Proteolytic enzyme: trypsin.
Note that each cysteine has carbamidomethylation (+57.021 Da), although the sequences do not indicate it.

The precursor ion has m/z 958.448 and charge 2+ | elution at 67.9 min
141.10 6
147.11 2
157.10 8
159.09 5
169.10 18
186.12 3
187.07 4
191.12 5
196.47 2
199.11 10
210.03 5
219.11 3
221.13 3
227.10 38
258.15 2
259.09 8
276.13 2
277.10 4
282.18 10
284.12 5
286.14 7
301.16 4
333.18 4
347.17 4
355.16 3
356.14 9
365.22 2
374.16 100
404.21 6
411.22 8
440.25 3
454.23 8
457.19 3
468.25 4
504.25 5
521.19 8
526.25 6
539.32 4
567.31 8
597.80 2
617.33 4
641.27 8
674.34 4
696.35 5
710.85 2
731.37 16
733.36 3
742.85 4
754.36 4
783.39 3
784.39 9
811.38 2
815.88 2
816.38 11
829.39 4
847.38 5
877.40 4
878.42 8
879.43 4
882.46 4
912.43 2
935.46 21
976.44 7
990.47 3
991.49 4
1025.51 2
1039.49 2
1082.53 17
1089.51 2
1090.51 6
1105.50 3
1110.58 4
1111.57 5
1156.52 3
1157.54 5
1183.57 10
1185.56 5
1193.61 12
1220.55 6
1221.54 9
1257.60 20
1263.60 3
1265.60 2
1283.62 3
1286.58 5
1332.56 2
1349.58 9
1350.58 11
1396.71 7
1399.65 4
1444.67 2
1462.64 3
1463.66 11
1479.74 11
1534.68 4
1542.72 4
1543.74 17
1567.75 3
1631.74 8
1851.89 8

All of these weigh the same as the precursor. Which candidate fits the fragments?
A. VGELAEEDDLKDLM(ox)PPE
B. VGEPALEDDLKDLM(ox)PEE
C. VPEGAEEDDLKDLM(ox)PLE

Answer: B, VGEPALEDDLKDLM(ox)PEE.

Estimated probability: 0.99
Labelled peaks: 374.16 -> y3, 1350.58 -> y11 isotope, 282.18 -> PAL internal, 356.14 -> y3-H2O, 1349.58 -> y11, 567.31 -> b6, 411.22 -> EPAL internal, 259.09 -> y2-H2O, 454.23 -> b5, 521.19 -> y4, 157.10 -> b2, 641.27 -> PALEDD internal, 286.14 -> b3, 526.25 -> PALED internal, 1220.55 -> y10, 504.25 -> KDLM(ox) internal, 284.12 -> GEP internal, 696.35 -> b7, 877.40 -> y7, 277.10 -> y2, 1542.72 -> b14, 539.32 -> a6, 1105.50 -> y9, 990.47 -> y8, 783.39 -> a8, 1462.64 -> y12, 457.19 -> y4-CH4SO, 355.16 -> GEPA internal, 1332.56 -> y11-NH3, 1444.67 -> y12-H2O, 258.15 -> a3, 1265.60 -> b12-NH3, 811.38 -> b8, 1039.49 -> b10, 815.88 -> y14++